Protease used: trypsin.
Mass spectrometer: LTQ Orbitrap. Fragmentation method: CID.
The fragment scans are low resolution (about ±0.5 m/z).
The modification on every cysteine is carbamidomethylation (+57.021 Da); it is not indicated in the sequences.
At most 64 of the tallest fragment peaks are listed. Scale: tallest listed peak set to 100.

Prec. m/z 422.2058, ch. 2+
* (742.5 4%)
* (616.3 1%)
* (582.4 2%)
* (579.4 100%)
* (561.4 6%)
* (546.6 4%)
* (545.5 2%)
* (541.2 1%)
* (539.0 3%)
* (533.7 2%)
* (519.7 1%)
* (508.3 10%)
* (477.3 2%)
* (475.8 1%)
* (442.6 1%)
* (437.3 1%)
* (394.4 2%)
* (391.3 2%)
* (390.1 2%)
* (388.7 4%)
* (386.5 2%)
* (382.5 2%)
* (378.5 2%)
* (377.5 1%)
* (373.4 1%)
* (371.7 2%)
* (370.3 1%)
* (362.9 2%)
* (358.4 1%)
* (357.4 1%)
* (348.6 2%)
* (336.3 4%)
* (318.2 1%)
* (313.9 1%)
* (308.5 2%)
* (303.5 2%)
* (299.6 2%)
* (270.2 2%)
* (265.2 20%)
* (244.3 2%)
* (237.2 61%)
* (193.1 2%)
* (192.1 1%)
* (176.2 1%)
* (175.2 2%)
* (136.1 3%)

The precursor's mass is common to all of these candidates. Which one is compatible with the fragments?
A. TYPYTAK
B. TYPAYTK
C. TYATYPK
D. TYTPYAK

C. Series b and y, matched ions: 4 for A, 4 for B, 8 for C and 4 for D.

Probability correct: 99%
Peaks accounted for: 136.1 -> imm Y, 237.2 -> a2, 265.2 -> b2, 336.3 -> b3, 371.7 -> y6²⁺, 508.3 -> y4, 561.4 -> y5-H2O, 579.4 -> y5, 742.5 -> y6